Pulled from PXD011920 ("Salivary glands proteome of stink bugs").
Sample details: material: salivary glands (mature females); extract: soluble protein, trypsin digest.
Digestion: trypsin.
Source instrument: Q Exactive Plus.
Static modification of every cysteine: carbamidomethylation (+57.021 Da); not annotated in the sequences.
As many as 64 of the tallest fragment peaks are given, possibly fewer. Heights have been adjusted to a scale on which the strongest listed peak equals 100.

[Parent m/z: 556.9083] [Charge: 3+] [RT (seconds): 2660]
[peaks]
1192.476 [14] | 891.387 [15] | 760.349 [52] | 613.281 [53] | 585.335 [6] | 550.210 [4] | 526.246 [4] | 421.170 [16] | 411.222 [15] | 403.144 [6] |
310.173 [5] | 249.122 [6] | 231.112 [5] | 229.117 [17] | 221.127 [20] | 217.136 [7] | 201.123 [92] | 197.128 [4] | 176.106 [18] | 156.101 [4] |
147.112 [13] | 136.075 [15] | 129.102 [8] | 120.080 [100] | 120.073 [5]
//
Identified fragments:
F immonium: 120.080
y1-H2O: 129.102
Y immonium: 136.075
y1: 147.112
a2: 201.123
int FT-CO: 221.127
b2: 229.117
int FT-H2O: 231.112
int FT: 249.122
y2: 310.173
int TGDE: 403.144
y3: 411.222
int FTGD: 421.170
y4: 526.246
y5: 613.281
y6: 760.349
y7: 891.387
y10: 1192.476
Match: DIFTGDEMFSDTYK
Chance of being right: 0.99
Lower-ranked matches: n/a
Theoretical neutral mass: 1667.7025 Da | Matched intensity: 91% | Bonds covered: 9 of 13 | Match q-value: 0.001 | Neutral mass: 1667.703 Da | Residues whose order the peaks leave open: D1-I2, F3-T4, G5-E7